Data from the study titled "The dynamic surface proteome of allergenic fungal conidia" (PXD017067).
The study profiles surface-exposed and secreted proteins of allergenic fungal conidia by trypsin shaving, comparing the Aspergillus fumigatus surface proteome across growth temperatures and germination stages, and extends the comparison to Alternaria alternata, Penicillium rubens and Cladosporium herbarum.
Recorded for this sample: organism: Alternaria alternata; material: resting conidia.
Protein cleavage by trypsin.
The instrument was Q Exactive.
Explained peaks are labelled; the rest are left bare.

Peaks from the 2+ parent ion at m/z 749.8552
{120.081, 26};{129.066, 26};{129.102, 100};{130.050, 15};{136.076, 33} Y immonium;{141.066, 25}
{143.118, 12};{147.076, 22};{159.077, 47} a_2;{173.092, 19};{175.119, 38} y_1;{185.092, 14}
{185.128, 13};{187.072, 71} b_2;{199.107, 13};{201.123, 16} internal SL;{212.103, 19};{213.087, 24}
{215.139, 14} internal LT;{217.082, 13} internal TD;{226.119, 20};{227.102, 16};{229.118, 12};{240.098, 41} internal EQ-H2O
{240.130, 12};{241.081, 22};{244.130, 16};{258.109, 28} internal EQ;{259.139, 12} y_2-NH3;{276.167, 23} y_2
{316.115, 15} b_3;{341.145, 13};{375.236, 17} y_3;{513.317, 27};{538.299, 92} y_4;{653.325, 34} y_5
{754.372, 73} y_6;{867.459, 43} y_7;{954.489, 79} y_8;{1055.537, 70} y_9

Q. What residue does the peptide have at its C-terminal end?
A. Residue: arginine (R).

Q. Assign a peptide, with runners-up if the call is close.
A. GEEQTSLTDYVTR [99%]